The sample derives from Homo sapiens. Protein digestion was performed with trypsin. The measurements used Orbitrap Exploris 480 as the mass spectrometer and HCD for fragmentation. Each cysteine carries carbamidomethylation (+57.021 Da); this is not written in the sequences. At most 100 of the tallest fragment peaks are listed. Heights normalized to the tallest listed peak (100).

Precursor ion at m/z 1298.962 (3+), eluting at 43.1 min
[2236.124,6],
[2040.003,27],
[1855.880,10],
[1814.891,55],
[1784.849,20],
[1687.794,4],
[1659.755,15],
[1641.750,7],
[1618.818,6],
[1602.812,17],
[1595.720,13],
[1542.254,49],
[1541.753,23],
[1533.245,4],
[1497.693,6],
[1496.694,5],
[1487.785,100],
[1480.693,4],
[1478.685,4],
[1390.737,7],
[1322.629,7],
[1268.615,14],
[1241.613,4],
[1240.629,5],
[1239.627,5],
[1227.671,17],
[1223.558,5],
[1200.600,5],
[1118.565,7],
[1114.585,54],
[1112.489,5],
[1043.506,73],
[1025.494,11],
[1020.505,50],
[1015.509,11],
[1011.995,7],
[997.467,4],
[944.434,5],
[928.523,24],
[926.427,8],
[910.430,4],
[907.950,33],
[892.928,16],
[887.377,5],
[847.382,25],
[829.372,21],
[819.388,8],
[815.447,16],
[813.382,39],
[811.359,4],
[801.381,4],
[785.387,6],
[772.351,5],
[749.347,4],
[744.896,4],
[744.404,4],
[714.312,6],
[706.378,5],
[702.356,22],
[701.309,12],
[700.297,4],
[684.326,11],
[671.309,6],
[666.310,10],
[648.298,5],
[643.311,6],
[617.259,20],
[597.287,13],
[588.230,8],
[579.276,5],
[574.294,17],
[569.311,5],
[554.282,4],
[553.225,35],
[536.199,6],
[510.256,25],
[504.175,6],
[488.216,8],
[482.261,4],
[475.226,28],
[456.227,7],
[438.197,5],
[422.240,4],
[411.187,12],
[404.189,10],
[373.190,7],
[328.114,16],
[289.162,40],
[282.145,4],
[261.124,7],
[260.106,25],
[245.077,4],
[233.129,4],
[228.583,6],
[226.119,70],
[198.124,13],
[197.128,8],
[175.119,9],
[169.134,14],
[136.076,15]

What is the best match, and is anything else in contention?
- MQIDEPVPPSEVSSYPVPQPDDPYIADLLQVADNR [0.99]

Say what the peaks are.
y_13 1487.79; int PQ 226.12; y_16 1814.89; y_10 1114.59; y_18++ 1020.51; y_28++ isotope 1542.25; y_2 289.16; b_7 813.38; int PQPDD 553.23; y_16++ 907.95; y_4 475.23; y_18 2040.00; b_2 260.11; int PPSEV 510.26; y_8 928.52; y_28++ 1541.75; y_6 702.36; b_5 617.26; y_5 574.29; y_11 1227.67; y_14 1602.81; int PDD 328.11; imm Y 136.08; b_15 1659.76; int PV-CO 169.13; int PQ-CO 198.12; int PPSEVS 597.29; int PPSE 411.19; int PDDPYI 701.31; y_3 404.19; b_17 1855.88; y_1 175.12; int PV 197.13; int PDDPY 588.23; b_4 488.22; b_3 373.19; b_12 1322.63; y_20++ 1118.57; y_12 1390.74; int YP 261.12; y_18-NH3++ 1012.00; b_15-H2O 1641.75; b_6 714.31; a_7 785.39; y_20 2236.12; b_14 isotope 1497.69; b_11 1223.56; b_14 1496.69; int PQPD 438.20; int PVPQ 422.24; b_14-H2O 1478.69; int YP-CO 233.13; b_8 910.43; y_28-NH3++ 1533.25; int DE 245.08; int PPS 282.15

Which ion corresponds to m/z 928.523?
m/z 928.523 is labelled y_8, which refers to the last 8 residues (LLQVADNR), charge 1+.

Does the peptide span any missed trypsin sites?
There are none.

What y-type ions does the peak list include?
y1, y2, y3, y4, y5, y6, y8, y10, y11, y12, y13, y14, y16, y18, y20 and y28.